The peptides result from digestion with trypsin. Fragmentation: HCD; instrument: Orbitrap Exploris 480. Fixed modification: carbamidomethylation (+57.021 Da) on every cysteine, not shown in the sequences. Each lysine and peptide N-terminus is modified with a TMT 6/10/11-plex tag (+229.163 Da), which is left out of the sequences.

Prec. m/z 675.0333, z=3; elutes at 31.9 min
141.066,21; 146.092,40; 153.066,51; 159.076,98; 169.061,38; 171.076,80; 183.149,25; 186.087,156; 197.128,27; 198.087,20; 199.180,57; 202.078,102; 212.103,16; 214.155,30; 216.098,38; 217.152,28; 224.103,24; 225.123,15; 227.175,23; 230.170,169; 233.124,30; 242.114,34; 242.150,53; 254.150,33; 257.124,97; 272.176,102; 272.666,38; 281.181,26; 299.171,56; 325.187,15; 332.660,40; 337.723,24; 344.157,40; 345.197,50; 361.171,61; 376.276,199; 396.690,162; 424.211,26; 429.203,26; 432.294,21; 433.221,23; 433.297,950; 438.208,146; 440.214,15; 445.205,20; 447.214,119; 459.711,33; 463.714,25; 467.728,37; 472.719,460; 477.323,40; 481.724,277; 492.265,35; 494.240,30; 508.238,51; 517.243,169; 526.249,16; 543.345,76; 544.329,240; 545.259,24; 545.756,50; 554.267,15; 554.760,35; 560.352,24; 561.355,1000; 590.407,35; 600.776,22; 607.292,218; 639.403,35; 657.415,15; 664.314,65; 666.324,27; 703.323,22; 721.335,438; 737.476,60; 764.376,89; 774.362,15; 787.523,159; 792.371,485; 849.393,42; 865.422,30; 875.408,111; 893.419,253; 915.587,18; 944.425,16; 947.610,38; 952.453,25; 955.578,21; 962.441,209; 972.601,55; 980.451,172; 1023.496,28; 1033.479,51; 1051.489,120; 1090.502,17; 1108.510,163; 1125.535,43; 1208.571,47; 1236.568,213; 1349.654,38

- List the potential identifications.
  * DFN(+0.98)GGATSAGQLIQGK, 99%

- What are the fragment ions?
  561.36 y3 | 433.30 y2 | 792.37 b6 | 721.34 b5 | 893.42 b7 | 544.33 y3-NH3 | 607.29 b3 | 1236.57 b11 | 962.44 b8-H2O | 376.28 y1 | 980.45 b8 | 230.17 intact tag | 1108.51 b10 | 787.52 y5 | 186.09 GQ internal | 1051.49 b9 | 875.41 b7-H2O | 159.08 SA internal | 257.12 AGQ internal | 764.38 a6 | 543.35 y3-H2O | 664.31 b4 | 199.18 LI-CO internal | 299.17 GQL internal | 972.60 y7 | 242.15 QL internal | 1033.48 b9-H2O | 345.20 b1 | 1208.57 a11 | 344.16 SAGQ internal | 1349.65 b12 | 272.67 y3-NH3++ | 216.10 SAG internal | 492.27 b2 | 214.16 QL-CO internal | 865.42 a7 | 1023.50 a9 | 217.15 y2++ | 281.18 y3++ | 952.45 a8 | 337.72 y4++ | 227.18 LI internal | 703.32 b5-H2O | 141.07 SA-H2O internal | 955.58 y7-NH3 | 198.09 SAG-H2O internal | 915.59 y6 | 1090.50 b10-H2O | 774.36 b6-H2O | 657.42 y4-NH3

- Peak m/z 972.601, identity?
  m/z 972.601 = y7; the last 7 residues (GQLIQGK), charge 1+.

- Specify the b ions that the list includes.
  b1, b2, b3, b4, b5, b6, b7, b8, b9, b10, b11 and b12.